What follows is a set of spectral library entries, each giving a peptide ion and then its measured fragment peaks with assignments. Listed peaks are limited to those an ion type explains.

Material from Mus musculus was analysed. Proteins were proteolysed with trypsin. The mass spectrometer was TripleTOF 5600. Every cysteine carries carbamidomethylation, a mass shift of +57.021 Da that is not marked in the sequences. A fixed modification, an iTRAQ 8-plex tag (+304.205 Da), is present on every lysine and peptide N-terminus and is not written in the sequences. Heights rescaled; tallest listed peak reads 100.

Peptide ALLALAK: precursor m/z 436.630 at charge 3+
(157.134; 11) = LA-CO internal
(185.128; 5) = LA internal
(305.210; 10) = tag ion
(348.251; 7) = a_1
(376.247; 100) = b_1
(451.315; 30) = y_1
(461.336; 19) = a_2
(489.330; 97) = b_2
(522.352; 35) = y_2
(574.420; 10) = a_3
(602.414; 51) = b_3
(635.435; 7) = y_3
(645.456; 3) = a_4
(673.450; 31) = b_4
(706.472; 5) = y_4
(786.534; 2) = b_5
Estimated confidence: confident

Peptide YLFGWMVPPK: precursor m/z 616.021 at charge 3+
(136.075; 13) = imm. Y
(159.091; 19) = imm. W
(323.213; 16) = y_3^2
(440.274; 17) = a_1
(451.312; 100) = y_1
(468.267; 47) = b_1
(548.367; 33) = y_2
(581.369; 23) = b_2
(645.417; 31) = y_3
(700.441; 11) = a_3
(728.438; 29) = b_3
(785.458; 34) = b_4
(943.531; 22) = a_5
(971.538; 18) = b_5
Estimated confidence: confident